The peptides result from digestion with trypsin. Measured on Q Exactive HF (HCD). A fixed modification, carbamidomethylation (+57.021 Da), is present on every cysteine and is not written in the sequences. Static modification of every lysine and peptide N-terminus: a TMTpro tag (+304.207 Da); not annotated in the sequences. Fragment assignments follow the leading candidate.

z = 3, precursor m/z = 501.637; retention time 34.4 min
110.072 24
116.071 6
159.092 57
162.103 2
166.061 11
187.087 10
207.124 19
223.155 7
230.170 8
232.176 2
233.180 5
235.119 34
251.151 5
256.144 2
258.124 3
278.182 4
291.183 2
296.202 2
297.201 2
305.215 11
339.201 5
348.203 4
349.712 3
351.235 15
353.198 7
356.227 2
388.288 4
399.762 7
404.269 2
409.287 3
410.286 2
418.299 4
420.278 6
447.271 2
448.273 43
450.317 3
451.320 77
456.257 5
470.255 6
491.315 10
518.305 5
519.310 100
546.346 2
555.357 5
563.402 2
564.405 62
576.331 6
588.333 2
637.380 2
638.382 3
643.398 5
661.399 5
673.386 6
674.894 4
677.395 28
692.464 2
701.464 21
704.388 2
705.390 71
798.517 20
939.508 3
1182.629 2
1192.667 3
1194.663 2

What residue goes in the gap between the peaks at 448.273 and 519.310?
The observed gap, 71.037, agrees with the residue mass of alanine (A), 71.037.

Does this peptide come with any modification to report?
Yes, as follows: methylation on E1.

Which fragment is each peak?
y1 (451.320), y2 (564.405), y3 (701.464), y3²⁺ (351.235), y4 (798.517), y4²⁺ (399.762), b1 (448.273), b2 (519.310), b3 (705.390), b5 (939.508), b5²⁺ (470.255), a1 (420.278), a2 (491.315), a3 (677.395), internal PH-CO (207.124), internal HI-CO (223.155), internal PH (235.119), internal HI (251.151), internal AW (258.124), internal PHI (348.203), imm H (110.072), imm W (159.092), cleaved tag (305.215)

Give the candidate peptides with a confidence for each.
E(me)AWPHIK
Estimated confidence: 0.90
Lower-ranked matches: none found

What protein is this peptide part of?
6-phosphogluconate dehydrogenase, decarboxylating (PGD, P52209), residues 148 to 154.

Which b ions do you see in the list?
b1, b2, b3 and b5.

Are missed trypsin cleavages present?
No.

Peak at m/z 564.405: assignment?
mz=564.405; ion=y2; description=the last 2 residues (IK), charge 1+